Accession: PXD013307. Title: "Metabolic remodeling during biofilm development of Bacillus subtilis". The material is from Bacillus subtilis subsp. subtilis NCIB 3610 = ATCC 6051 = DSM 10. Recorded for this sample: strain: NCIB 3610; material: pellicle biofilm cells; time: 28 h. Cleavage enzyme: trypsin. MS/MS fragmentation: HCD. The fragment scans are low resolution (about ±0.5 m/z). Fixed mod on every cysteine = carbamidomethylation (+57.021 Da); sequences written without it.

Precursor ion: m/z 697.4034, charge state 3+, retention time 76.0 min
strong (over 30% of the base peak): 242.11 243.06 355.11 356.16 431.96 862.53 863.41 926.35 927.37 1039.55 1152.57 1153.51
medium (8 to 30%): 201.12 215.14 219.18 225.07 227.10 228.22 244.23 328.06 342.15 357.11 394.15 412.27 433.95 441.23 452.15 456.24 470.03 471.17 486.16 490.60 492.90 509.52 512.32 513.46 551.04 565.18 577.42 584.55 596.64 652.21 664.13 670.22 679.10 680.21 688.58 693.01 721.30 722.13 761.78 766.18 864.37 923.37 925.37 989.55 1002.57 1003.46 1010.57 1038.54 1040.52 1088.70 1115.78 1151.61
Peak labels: 862.53 [y8] | 863.41 [y8+i] | 431.96 [y8(2+)] | 452.15 [y4] | 1115.78 [b11] | 1002.57 [b10] | 989.55 [y19(2+)] | 492.90 [b10-H2O(2+)] | 1088.70 [y10] | 565.18 [y5]
Peptide: IGFPTSLASQLLPTVISAFK
Estimated confidence: fairly confident, 90%
Modified residues: none | Chemical formula: C99H160N22O27 | Error: +2.9 ppm | Bonds covered: 6 of 19 | Protein's organism: Bacillus subtilis | Order not shown by the fragments: G2-Q10, P13-V15, S17-K20